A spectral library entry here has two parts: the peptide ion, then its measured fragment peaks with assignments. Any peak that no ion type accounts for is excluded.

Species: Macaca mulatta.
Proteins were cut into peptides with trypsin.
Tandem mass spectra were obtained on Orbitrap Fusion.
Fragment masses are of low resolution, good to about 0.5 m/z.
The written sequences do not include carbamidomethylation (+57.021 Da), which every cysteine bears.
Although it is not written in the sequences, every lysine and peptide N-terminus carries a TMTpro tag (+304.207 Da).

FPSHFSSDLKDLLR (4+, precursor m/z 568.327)
387.2; 257 (b4++ or y7-H2O+++)
401.3; 111 (y3)
452.2; 183 (b1)
460.7; 135 (b5++)
531.4; 220 (b2-H2O or y6++)
588.9; 68 (y7++)
605.3; 157 (b8++)
618.3; 329 (b3-H2O or b11-H2O+++)
632.4; 145 (y8++)
636.3; 390 (b3)
637.4; 99 (b3 13C)
661.7; 88 (b9++ or b12+++)
675.9; 849 (y9++)
749.4; 999 (y10++)
Certainty: firm